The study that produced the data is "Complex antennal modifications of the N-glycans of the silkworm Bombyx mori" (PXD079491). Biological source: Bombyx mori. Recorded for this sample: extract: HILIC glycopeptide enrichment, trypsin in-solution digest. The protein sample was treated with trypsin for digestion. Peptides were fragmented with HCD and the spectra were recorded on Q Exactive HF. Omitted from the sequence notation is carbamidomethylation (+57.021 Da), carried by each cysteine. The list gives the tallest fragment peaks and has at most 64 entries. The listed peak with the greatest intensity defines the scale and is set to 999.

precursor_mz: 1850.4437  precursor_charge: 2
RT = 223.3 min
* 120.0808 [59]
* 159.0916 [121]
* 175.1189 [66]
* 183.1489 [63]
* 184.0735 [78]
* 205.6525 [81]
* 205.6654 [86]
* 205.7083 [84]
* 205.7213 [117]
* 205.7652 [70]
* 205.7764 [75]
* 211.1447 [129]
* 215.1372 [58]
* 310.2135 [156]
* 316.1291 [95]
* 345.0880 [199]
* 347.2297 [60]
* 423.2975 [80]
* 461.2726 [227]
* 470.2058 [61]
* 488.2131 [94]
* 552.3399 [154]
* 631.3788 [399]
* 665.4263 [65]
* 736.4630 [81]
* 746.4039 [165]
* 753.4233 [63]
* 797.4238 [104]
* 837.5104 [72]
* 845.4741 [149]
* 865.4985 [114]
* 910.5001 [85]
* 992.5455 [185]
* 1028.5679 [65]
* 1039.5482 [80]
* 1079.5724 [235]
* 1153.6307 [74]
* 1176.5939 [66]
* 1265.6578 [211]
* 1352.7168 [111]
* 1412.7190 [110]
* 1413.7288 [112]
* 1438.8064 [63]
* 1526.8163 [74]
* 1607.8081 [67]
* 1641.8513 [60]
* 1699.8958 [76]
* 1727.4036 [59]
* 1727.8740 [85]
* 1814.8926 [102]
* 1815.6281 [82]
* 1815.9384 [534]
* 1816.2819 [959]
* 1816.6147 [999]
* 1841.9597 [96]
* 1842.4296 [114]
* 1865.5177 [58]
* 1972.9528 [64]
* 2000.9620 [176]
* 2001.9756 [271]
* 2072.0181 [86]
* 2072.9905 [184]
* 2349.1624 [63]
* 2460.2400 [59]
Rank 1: WEATPIVLELAEYLAGESSDLFWSFVDGINSLK
Reliability: very high
Chemical formula: C173H255N37O53 | Calculated monoisotopic mass: 3698.8396 Da | Explained intensity: 43% | Organism: Bombyx mori | Neutral mass: 3698.873 Da
Matched peaks: y(3) = 347.2297, y(4) = 461.2726, y(6) = 631.3788, y(7) = 746.4039, y(8) = 845.4741, y(9) = 992.5455, y(10) = 1079.5724, y(11) = 1265.6578, y(12) = 1412.7190, y(15) = 1727.8740, y(16) = 1814.8926, y(18) = 2000.9620, y(19) = 2072.0181, b(2) = 316.1291, b(4) = 488.2131, b(7) = 797.4238, b(8) = 910.5001, b(9) = 1039.5482, b(12) = 1352.7168, b(15) = 1699.8958, b(4)-H2O = 470.2058, internal PIV = 310.2135, internal PIVL = 423.2975, internal PIVLE = 552.3399, internal PIVLEL = 665.4263, immonium F = 120.0808, immonium W = 159.0916, y(12) M+1 = 1413.7288, y(18) M+1 = 2001.9756